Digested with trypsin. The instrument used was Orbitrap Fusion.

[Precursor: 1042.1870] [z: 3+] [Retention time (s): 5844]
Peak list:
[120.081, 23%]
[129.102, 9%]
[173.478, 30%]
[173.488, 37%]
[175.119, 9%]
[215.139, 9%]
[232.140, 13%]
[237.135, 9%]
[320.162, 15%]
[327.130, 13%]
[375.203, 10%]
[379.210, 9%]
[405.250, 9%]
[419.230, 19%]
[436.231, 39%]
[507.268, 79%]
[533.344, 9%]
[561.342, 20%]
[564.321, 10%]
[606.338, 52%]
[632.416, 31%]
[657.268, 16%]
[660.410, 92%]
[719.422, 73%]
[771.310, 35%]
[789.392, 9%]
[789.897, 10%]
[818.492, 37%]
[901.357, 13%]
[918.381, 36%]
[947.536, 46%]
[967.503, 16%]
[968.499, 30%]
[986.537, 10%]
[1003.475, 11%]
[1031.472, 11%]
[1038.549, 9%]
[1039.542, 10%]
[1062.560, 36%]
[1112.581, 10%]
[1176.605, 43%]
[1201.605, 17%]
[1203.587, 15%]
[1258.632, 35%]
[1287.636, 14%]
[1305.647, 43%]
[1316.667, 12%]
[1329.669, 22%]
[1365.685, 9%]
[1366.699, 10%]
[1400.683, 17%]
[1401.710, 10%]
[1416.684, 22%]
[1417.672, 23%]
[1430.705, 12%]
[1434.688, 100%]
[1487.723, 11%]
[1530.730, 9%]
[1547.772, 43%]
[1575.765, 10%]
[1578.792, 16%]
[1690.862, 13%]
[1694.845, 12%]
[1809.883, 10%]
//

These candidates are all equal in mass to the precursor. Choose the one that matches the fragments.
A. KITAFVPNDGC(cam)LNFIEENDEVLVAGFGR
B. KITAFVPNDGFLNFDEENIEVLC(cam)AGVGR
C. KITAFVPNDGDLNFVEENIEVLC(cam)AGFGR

Candidate A. Matched b and y ions stand at 23 for A, 6 for B and 8 for C.

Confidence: secure, 99%
Peak identities: 175.119 y1 | 232.140 y2 | 379.210 y3 | 436.231 y4 | 507.268 y5 | 606.338 y6 | 719.422 y7 | 818.492 y8 | 947.536 y9 | 1062.560 y10 | 1176.605 y11 | 1305.647 y12 | 1434.688 y13 | 1547.772 y14 | 1694.845 y15 | 561.342 b5 | 660.410 b6 | 986.537 b9 | 1203.587 b11 | 1316.667 b12 | 1430.705 b13 | 789.392 b14++ | 1690.862 b15 | 1287.636 y12-H2O | 1416.684 y13-H2O | 1417.672 y13-NH3 | 533.344 a5 | 632.416 a6 | 215.139 int IT | 320.162 int TAF | 327.130 int PND | 375.203 int LNF | 419.230 int TAFV | 657.268 int PNDGC(cam)L | 120.081 immonium F | 789.897 b14++ 13C